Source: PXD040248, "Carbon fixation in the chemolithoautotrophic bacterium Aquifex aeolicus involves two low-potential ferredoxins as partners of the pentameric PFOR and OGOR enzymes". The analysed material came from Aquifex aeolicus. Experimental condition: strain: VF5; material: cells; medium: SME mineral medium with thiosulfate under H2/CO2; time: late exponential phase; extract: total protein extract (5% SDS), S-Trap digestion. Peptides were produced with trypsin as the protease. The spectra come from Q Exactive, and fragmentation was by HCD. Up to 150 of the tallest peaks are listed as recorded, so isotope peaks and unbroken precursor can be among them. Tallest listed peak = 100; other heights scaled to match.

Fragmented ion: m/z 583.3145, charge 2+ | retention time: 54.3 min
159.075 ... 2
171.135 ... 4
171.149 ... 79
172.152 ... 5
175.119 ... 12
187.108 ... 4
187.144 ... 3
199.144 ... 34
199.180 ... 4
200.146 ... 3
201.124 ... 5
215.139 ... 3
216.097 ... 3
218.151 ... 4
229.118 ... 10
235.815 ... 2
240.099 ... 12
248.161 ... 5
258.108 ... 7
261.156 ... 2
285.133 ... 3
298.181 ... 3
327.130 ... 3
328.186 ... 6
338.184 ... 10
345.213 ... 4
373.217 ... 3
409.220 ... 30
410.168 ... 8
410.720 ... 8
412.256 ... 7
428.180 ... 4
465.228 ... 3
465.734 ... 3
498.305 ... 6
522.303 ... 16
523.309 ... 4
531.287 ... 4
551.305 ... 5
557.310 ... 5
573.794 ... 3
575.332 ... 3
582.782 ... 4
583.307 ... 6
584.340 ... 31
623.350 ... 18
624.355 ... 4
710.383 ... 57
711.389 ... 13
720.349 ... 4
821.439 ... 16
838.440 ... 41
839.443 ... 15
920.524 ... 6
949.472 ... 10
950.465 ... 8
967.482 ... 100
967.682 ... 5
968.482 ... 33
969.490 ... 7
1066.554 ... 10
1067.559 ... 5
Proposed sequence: VVEQSTIAYR [0.99]
Formula: C51H84N14O17
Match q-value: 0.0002
Protein: Large ribosomal subunit protein uL3 (rplC, O66431)
Position in protein: 204-213
Organism: Aquifex aeolicus
Specificity: one end was not made by the enzyme
Order taken from the database: none
What each peak is:
175.119: y1 +R
338.184: y2 +Y
409.220: y3 +A
522.303: y4 +I
623.350: y5 +T
710.383: y6 +S
838.440: y7 +Q
967.482: y8 +E
1066.554: y9 +V
199.144: b2 +VV
328.186: b3 +E
410.720: y7-H2O++
949.472: y8-H2O
171.149: a2
187.144: int(TI-CO)
201.124: int(VE-CO)
215.139: int(TI)
216.097: int(QS)
229.118: int(VE)
240.099: int(EQ-H2O)
258.108: int(EQ)
172.152: a2 13C
200.146: b2 13C
523.309: y4 13C
624.355: y5 13C
711.389: y6 13C
839.443: y7 13C
968.482: y8 13C
969.490: y8 13C2
1067.559: y9 13C